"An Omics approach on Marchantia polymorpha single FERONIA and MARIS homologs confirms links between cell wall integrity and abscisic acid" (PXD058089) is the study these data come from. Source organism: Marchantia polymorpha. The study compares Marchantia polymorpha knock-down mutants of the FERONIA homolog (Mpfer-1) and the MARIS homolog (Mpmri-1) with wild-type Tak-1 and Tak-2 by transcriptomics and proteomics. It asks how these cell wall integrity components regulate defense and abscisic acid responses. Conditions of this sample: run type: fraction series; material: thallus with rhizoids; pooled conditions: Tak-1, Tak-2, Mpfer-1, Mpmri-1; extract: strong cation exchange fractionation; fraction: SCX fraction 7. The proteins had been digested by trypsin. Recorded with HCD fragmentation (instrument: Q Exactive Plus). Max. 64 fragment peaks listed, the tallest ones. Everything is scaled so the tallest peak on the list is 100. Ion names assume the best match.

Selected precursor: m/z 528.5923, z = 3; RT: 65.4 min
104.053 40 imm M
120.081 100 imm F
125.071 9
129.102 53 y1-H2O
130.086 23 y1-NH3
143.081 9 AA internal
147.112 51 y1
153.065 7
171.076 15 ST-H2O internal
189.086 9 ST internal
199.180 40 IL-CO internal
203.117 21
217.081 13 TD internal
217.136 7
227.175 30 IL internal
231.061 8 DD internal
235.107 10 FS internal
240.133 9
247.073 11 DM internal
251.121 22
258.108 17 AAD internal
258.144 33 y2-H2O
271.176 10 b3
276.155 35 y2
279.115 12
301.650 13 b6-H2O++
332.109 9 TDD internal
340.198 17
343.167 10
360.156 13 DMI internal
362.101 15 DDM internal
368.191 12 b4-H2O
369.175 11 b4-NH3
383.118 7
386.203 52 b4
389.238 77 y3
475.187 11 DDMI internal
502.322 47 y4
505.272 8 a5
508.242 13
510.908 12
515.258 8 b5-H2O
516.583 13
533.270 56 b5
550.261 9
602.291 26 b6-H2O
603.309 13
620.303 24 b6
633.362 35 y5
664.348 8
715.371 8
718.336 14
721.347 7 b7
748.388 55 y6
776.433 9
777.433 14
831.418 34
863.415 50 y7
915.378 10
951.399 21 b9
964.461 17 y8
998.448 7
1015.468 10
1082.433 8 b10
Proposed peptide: KAADFSTDDMILEK
Chance of being right: 0.99
PTMs: none
Precursor error: +0.1 ppm
Explained intensity: 79%
From protein: NAD-dependent epimerase/dehydratase domain-containing protein (AXG93_3822s1230, A0A176WJZ0)
Precursor neutral mass: 1582.755 Da